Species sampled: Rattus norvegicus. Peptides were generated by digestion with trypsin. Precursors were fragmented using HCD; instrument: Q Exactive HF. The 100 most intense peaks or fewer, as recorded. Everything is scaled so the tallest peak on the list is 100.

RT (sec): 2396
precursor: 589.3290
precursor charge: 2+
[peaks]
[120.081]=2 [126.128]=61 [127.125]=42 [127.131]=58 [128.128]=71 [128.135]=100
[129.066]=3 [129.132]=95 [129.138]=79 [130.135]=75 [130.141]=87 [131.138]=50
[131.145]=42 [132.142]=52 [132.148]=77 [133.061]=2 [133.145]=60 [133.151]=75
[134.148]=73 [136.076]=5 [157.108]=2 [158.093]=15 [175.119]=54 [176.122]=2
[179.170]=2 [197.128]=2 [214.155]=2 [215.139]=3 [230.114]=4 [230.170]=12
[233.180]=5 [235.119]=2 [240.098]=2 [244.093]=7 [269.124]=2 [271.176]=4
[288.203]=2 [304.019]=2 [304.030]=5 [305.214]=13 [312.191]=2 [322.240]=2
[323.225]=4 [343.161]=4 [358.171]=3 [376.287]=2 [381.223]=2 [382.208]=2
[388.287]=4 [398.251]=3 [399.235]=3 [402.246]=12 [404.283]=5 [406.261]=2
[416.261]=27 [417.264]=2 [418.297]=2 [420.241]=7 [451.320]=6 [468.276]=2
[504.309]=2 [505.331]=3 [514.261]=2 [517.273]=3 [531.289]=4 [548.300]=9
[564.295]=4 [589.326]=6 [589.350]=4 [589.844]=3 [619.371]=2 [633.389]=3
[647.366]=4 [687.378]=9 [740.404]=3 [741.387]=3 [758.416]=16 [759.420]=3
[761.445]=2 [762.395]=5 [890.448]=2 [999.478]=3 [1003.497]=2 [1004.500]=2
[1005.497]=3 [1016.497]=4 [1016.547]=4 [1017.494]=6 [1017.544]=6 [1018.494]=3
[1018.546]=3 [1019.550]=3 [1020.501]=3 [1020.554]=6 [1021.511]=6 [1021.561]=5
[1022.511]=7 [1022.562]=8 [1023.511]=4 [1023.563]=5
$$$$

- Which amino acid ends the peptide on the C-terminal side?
  Arginine, written R.

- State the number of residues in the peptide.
  Residue count: 7.

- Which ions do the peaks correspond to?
  126.13 tag reporter, 127.13 tag reporter, 127.13 tag reporter, 128.13 tag reporter, 128.14 tag reporter, 129.13 tag reporter, 129.14 tag reporter, 130.14 tag reporter, 130.14 tag reporter, 131.14 tag reporter, 131.15 tag reporter, 132.14 tag reporter, 132.15 tag reporter, 133.15 tag reporter, 133.15 tag reporter, 134.15 tag reporter, 157.11 y1-H2O, 158.09 y1-NH3, 175.12 y1, 176.12 y1 isotope, 271.18 y2-NH3, 288.20 y2, 305.21 whole tag, 343.16 internal-QVD, 398.25 y3-H2O, 399.24 y3-NH3, 416.26 y3, 417.26 y3 isotope, 420.24 b1, 514.26 y4-NH3, 531.29 y4, 548.30 b2, 589.33 parent 2+, 619.37 a3, 647.37 b3, 740.40 y6-H2O, 741.39 y6-NH3, 758.42 y6, 759.42 y6 isotope, 762.40 b4, 890.45 b5

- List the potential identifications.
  {"[TMTpro]-DQVDQLR": "99%"}

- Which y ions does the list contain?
  y1, y2, y3, y4 and y6.

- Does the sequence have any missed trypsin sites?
  The peptide contains none.

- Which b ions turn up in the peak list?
  b1, b2, b3, b4 and b5.